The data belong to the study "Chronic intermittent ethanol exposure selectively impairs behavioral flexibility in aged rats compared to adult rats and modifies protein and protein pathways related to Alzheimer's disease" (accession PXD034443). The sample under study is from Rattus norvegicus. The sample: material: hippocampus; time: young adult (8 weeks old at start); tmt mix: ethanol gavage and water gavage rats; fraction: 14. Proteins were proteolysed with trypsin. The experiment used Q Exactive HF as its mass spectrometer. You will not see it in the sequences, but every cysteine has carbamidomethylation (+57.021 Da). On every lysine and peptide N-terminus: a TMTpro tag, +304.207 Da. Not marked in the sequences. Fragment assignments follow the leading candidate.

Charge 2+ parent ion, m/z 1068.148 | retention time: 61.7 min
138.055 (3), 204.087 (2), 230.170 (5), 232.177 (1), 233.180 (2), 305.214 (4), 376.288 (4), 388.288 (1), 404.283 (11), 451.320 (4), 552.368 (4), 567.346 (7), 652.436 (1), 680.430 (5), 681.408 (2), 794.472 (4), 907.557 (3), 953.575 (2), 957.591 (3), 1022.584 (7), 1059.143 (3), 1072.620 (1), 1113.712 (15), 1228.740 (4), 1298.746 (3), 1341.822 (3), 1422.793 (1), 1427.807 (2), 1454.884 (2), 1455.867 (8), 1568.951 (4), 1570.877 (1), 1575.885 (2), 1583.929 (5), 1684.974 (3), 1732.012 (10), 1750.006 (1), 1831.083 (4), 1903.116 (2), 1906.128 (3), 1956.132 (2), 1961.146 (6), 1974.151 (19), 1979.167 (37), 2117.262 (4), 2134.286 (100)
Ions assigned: 451.320 y1 +K; 552.368 y2 +T; 681.408 y3 +E; 1113.712 y4 +K; 1228.740 y5 +D; 1341.822 y6 +L; 1455.867 y7 +N; 1568.951 y8 +I; 1732.012 y9 +Y; 404.283 b1 +V; 567.346 b2 +Y; 680.430 b3 +I; 794.472 b4 +N; 907.557 b5 +L; 1022.584 b6 +D; 1454.884 b7 +K; 1583.929 b8 +E; 1684.974 b9 +T; 376.288 a1; 652.436 a3; 1059.143 prec-H2O^2; 305.214 tag ion
Possible sequences: {"VYINLDKETK": "almost certain"}
Mods: only the fixed ones | Calculated mass: 2134.2819 Da | Matched intensity: 35% | Order not shown by the fragments: none